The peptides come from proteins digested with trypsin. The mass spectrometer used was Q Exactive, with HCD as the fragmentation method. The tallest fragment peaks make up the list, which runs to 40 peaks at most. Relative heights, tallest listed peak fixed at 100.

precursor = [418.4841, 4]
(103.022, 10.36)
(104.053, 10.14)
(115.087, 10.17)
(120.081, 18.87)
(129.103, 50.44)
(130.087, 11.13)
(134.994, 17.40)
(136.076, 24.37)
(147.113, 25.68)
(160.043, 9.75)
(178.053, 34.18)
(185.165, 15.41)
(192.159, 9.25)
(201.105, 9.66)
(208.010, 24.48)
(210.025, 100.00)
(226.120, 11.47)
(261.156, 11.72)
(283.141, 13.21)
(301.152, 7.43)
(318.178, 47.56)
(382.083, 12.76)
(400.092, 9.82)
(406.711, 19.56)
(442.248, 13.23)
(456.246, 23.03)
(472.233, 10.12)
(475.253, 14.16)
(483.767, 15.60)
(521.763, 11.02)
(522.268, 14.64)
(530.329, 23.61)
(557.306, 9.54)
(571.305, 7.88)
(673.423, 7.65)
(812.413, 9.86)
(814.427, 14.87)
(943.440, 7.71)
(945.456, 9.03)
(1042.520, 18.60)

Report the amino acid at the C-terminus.
Lysine, i.e. K.

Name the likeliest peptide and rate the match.
VKDKEDVPMVLVGNK
Posterior probability: 0.99

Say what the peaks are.
129.103 is y1-H2O, 318.178 is y3, 147.113 is y1, 530.329 is y5, 456.246 is b8^2, 1042.520 is b9, 814.427 is b7, 261.156 is y2, 130.087 is y1-NH3, 521.763 is b9^2, 104.053 is immonium M, 571.305 is b10^2, 301.152 is y3-NH3

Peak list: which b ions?
b7, b8, b9 and b10.

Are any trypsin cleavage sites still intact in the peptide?
Yes, 2; the enzyme did not cut after K2 and K4.

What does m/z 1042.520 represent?
m/z 1042.520 is identified as b9, representing the first 9 residues (VKDKEDVPM), charge 1+.

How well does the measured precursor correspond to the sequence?
The calculated m/z comes out at 418.4841, for an error of 0.0 ppm.